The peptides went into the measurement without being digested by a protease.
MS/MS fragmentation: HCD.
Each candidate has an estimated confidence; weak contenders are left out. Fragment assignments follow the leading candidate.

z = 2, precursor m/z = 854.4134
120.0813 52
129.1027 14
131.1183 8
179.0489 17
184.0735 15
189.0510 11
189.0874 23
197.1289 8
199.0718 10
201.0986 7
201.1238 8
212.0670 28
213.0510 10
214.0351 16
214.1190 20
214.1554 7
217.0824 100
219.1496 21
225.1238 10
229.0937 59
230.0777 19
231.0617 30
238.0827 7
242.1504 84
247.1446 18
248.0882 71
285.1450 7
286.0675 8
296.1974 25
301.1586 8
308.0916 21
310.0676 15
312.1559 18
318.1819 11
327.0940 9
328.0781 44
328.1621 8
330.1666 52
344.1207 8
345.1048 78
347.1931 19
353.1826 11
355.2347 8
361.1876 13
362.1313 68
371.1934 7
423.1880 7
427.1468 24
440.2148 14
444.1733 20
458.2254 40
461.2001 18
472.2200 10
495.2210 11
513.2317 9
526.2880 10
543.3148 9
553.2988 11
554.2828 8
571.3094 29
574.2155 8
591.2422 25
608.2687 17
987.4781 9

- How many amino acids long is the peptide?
  Peptide length = 16 residues.

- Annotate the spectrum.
  y2+: 248.0882
y3+: 362.1313
y4+: 461.2001
y5+: 608.2687
b2+: 217.0824
b3+: 330.1666
b4+: 458.2254
b5+: 571.3094
b10+: 987.4781
y2-H2O+: 230.0777
y2-NH3+: 231.0617
y3-H2O+: 344.1207
y3-NH3+: 345.1048
y4-NH3+: 444.1733
y5-NH3+: 591.2422
b2-H2O+: 199.0718
b3-H2O+: 312.1559
b4-H2O+: 440.2148
b5-H2O+: 553.2988
b5-NH3+: 554.2828
a2+: 189.0874
a5+: 543.3148
int(NN-CO): 201.0986
int(LS): 201.1238
int(VN): 214.1190
int(LQ-CO): 214.1554
int(FV-CO): 219.1496
int(NN): 229.0937
int(LQ): 242.1504
int(FV): 247.1446
int(GLF): 318.1819
int(VNN): 328.1621
int(ELQ-H2O): 353.1826
int(LQL): 355.2347
int(FVN): 361.1876
int(ELQ): 371.1934
immonium F: 120.0813

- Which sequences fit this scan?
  {"SELQLSTGNGLFVNND": 0.99}

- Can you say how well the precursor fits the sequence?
  Calculation gives m/z 854.4128, hence an error of +0.6 ppm.

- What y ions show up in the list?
  y2, y3, y4 and y5.

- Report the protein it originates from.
  Alpha-1-antitrypsin 1-1 (Serpina1a, P07758), residues 126 to 141 (not unique: other genes encoding it, 4).

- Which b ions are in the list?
  b2, b3, b4, b5 and b10.